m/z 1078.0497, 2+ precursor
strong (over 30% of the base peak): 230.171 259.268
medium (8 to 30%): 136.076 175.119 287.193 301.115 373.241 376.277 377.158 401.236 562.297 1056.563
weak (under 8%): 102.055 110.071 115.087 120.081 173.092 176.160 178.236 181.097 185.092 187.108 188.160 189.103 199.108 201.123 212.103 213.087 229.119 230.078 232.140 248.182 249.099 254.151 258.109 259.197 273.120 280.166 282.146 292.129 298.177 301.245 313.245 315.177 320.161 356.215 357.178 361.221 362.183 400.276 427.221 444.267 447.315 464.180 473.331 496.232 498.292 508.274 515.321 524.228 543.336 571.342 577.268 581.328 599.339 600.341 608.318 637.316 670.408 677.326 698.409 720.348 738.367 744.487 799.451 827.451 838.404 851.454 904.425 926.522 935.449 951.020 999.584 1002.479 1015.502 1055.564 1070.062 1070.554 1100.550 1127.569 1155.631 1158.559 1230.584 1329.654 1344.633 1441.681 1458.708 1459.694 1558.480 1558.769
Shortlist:
  [TMT6plex]-GNPTVEVEVYTETGAFGR (confident)
Elemental formula: C92[13C]4H148N23[15N]O32
Monoisotopic mass: 2154.0796 Da
Intensity explained: 32%
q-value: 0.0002
Source protein: Enolase (eno, P37869)
Stretches of unproven order: V9-Y10, T11-E12, T13-F16
Interpreted peaks: y(1)+ 175.12, y(2)+ 232.14, y(6)+ 608.32, y(8)+ 838.40, y(10)+ 1100.55, b(1)+ 287.19, b(2)+ 401.24, b(3)+ 498.29, b(4)+ 599.34, b(5)+ 698.41, b(6)+ 827.45, b(7)+ 926.52, b(8)+ 1055.56, y(3)-NH3+ 362.18, y(13)-H2O++ 720.35, b(4)-H2O+ 581.33, a(1)+ 259.20, a(2)+ 373.24, a(4)+ 571.34, a(5)+ 670.41, a(6)+ 799.45, internal PTV-H2O 280.17, internal PTV 298.18, internal PTVE 427.22, immonium E 102.06, immonium F 120.08, immonium Y 136.08, tag ion 230.17

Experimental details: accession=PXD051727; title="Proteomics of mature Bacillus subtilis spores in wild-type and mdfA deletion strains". The specimen is from Bacillus subtilis PY79. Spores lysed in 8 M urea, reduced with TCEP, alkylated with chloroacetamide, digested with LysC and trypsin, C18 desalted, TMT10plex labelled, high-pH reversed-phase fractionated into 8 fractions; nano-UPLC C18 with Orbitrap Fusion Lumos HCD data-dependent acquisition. Experimental condition: strain: PY79; material: mature spores; extract: high pH reversed-phase peptide fraction; fraction: 2. Enzyme used for proteolysis: trypsin.